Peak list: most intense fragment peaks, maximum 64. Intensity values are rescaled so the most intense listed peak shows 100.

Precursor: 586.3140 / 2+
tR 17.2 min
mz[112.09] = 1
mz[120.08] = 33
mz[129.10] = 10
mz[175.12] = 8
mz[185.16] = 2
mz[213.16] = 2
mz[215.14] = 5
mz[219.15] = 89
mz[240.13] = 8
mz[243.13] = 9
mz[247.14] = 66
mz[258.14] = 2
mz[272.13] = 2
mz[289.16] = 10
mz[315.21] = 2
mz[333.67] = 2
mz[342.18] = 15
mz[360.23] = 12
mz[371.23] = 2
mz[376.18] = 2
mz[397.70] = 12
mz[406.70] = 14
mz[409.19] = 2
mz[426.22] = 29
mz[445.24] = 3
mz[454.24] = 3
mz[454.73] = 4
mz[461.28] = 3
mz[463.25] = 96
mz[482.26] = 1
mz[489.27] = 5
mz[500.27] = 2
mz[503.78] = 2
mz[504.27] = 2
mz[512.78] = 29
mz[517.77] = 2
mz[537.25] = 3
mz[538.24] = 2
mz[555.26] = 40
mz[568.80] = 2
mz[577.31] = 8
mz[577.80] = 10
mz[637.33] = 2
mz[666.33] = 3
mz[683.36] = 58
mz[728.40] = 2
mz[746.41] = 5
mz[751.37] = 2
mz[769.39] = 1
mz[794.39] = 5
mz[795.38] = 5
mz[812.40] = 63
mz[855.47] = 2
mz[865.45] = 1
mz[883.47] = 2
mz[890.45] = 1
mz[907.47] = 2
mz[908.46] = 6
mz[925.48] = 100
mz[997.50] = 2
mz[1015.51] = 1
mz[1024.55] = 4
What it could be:
- FVLEKEHNR (secure)
Modified residues: none
Elemental formula: C52H82N16O15
Matched intensity: 96%
Bonds covered: 8 of 8
Neutral mass: 1170.613 Da
Residues the ladder does not order: none
Explained peaks: y7+ at 925.48 | y7++ at 463.25 | a2+ at 219.15 | b2+ at 247.14 | y6+ at 812.40 | y5+ at 683.36 | y4+ at 555.26 | Imm-F at 120.08 | y8++ at 512.78 | y3+ at 426.22 | y5++ at 342.18 | y6++ at 406.70 | b3+ at 360.23 | y6-H2O++ at 397.70 | parent-NH3++ at 577.80 | y2+ at 289.16 | LE internal at 243.13 | y1+ at 175.12 | parent-H2O++ at 577.31 | EK-H2O internal at 240.13 | y7-NH3+ at 908.46 | b6+ at 746.41 | y6-H2O+ at 794.39 | LE-CO internal at 215.14 | y6-NH3+ at 795.38 | b4+ at 489.27 | y7-NH3++ at 454.73 | y8+ at 1024.55 | y5-NH3+ at 666.33 | y4-H2O+ at 537.25 | y7-H2O++ at 454.24 | a4+ at 461.28 | VL-CO internal at 185.16 | EK internal at 258.14 | b6-H2O+ at 728.40 | y8-NH3++ at 504.27 | VL internal at 213.16 | LEKE internal at 500.27 | y2-NH3+ at 272.13 | y8-H2O++ at 503.78 | y5-NH3++ at 333.67 | y3-NH3+ at 409.19 | y4-NH3+ at 538.24 | b7+ at 883.47 | b8+ at 997.50 | a7+ at 855.47 | y7-H2O+ at 907.47 | LEK internal at 371.23 | Imm-R-NH3 at 112.09 | b7-H2O+ at 865.45

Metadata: Sample conditions: run type: standard. The fragments were produced by HCD. The sample consists of synthetic peptides.